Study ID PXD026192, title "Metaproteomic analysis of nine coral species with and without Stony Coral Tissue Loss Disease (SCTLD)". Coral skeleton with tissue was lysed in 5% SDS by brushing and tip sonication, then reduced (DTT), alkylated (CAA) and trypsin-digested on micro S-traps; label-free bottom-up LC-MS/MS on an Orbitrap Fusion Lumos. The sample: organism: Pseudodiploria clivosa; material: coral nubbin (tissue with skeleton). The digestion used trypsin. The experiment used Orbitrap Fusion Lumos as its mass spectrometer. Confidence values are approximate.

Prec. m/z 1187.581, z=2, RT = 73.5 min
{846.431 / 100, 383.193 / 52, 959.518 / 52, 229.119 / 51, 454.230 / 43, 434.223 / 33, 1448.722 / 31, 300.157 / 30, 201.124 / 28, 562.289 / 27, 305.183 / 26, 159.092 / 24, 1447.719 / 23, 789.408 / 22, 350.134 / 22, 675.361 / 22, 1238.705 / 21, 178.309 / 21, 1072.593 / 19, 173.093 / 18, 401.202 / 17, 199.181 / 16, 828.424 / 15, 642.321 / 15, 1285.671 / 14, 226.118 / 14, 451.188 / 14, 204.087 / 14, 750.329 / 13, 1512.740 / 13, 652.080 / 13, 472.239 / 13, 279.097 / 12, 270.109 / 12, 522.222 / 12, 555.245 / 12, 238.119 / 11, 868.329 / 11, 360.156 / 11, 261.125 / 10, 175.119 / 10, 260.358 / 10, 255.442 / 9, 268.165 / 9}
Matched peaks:
ion	m/z
y8	846.431
b4-H2O	383.193
y9	959.518
b2	229.119
b5-H2O	454.230
y4	434.223
b3	300.157
a2	201.124
y5	562.289
y3	305.183
y7	789.408
internal AYD	350.134
y6	675.361
y10	1072.593
internal AT	173.093
b4	401.202
y8-H2O	828.424
b7	750.329
b5	472.239
internal YD	279.097
internal YDIY	555.245
Likeliest peptide: DLATAYDIYM[Oxidation]ELIGNLQEGTK
Conf.: near certain
Competing matches: none in contention
Modified residues: oxidation on M10 | Elemental formula: C104H164N24O37S | Explained intensity: 65% | Cleavages seen: 13 of 20 | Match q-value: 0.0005 | Measured neutral mass: 2373.147 Da | Order not fixed by the main ion series: D1-L2, Y6-D7, I8-E11, G19-K21